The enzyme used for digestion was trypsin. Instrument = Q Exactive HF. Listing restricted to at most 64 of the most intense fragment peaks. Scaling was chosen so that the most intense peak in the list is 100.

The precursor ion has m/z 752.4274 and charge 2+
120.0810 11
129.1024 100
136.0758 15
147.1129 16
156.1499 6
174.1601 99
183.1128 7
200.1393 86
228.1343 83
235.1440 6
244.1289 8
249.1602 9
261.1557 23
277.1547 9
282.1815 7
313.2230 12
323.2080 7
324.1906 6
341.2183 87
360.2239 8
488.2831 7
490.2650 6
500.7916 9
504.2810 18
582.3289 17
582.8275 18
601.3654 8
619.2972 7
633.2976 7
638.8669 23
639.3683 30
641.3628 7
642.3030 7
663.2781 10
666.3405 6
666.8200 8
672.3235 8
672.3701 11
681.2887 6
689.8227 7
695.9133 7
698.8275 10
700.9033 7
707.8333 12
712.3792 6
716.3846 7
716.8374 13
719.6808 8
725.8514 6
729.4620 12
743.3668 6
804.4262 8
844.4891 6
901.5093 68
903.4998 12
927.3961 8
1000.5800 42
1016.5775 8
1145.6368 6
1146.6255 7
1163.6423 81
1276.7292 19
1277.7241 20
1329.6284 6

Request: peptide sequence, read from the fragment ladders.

The neutral mass of the precursor (m/z 752.4274, 2+) is 1502.840 Da.

Start at 19.018 (water plus a proton) and follow the y series from the C-terminus:
y1 147.1129: +128.0951 = K
y2 261.1557: +114.0428 = N
y3 360.2239: +99.0682 = V
y4 488.2831: +128.0592 = Q
y5 601.3654: +113.0823 = L/I
y6 729.4620: +128.0966 = K
y7 844.4891: +115.0271 = D
y8 901.5093: +57.0202 = G
y9 1000.5800: +99.0707 = V
y10 1163.6423: +163.0623 = Y
y11 1276.7292: +113.0869 = L/I
Spacing between the final y ion and MH+: 227.12 = a gap that could be A + R, or L/I + N, or Q + V

The b series goes from the N-terminus, and its starting value is a proton (1.007):
b2 228.1343: +227.1270 = a gap that could be A + R, or L/I + N, or Q + V
b3 341.2183: +113.0840 = L/I
b4 504.2810: +163.0627 = Y
b? 903.4998: +399.2188 = residues not identified by this step
b? 1016.5775: +113.0777 = L/I

Together the steps give <227.1270>LYVGDKLQVNK, with each open stretch written as its mass. Any L could be I.

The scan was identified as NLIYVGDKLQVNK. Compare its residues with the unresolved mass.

NL weighs 227.127, for the gap of 227.1270.
Total: 1502.846 Da calculated, 1502.840 Da from the precursor.

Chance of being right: 99%
Labelled peaks:
y1-H2O: 129.1024
b3: 341.2183
a2: 200.1393
b2: 228.1343
y10: 1163.6423
y8: 901.5093
y9: 1000.5800
y11^2 iso1: 639.3683
y2: 261.1557
y11^2: 638.8669
y11 iso1: 1277.7241
y11: 1276.7292
y10^2 iso1: 582.8275
b4: 504.2810
y10^2: 582.3289
y1: 147.1129
imm(Y): 136.0758
y6: 729.4620
b8: 903.4998
a3: 313.2230
y9^2: 500.7916
IY-CO internal: 249.1602
IY internal: 277.1547
b9: 1016.5775
y5: 601.3654
y3: 360.2239
y2-NH3: 244.1289
y4: 488.2831
b3-H2O: 323.2080
y10-NH3: 1146.6255
y7: 844.4891
b3-NH3: 324.1906
y10-H2O: 1145.6368